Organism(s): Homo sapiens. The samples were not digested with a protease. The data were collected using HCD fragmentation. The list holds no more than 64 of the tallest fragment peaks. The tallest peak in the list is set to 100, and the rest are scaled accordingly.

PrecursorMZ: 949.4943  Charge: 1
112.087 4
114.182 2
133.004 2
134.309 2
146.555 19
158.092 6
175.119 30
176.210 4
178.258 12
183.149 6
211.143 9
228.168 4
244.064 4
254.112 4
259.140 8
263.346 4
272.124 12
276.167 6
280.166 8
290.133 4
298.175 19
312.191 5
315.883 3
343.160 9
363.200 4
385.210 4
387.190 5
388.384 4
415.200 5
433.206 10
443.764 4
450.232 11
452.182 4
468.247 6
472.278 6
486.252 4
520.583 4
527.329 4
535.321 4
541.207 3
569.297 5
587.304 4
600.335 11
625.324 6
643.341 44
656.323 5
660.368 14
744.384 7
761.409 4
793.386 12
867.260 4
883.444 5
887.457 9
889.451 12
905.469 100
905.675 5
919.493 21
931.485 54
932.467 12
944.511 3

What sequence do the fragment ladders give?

Since the precursor at m/z 949.4943 has charge 1+, its neutral mass is 948.487 Da.

y ladder as read from the C-terminus, with water plus a proton (19.018) as the base:
y1 175.119: +156.101 = R
y2 276.167: +101.048 = T
y3 363.200: +87.033 = S
y4 450.232: +87.032 = S
y6 660.368: +210.136 = possibly L/I + P
y7 761.409: +101.041 = T
Intact peptide (MH+) less the final y ion: 188.09 = possibly S + T

Start at 1.007 (a proton) and follow the b series from the N-terminus:
b(n) 290.133: +289.126 = residues left unassigned
b(n) 387.190: +97.057 = P
b(n) 587.304: +200.114 = possibly L/I + S, or T + V
Whole peptide (MH+, less water) minus the last b ion: 344.18 = residues left unassigned

From b 387.190, y 450.232 and the neutral mass: 113.08 = L/I

Sequence with mass gaps: {188.09}TPLSSTR. Any L could be I.

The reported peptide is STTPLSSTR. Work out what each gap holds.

188.09 Da is ST, whose residues add up to 188.080.
The peptide's calculated mass is 948.488 Da.

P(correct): 99%
Annotated peaks: {"imm. R-NH3": 112.087, "y1": 175.119, "y2": 276.167, "PLS-H2O internal": 280.166, "b3": 290.133, "PLS internal": 298.175, "TPL internal": 312.191, "y3": 363.200, "PLSS internal": 385.210, "b4": 387.190, "y4-NH3": 433.206, "y4": 450.232, "b6-H2O": 569.297, "b6": 587.304, "y6-NH3": 643.341, "b7-H2O": 656.323, "y6": 660.368, "y7-NH3": 744.384, "y7": 761.409, "p-H2O": 931.485, "p-NH3": 932.467}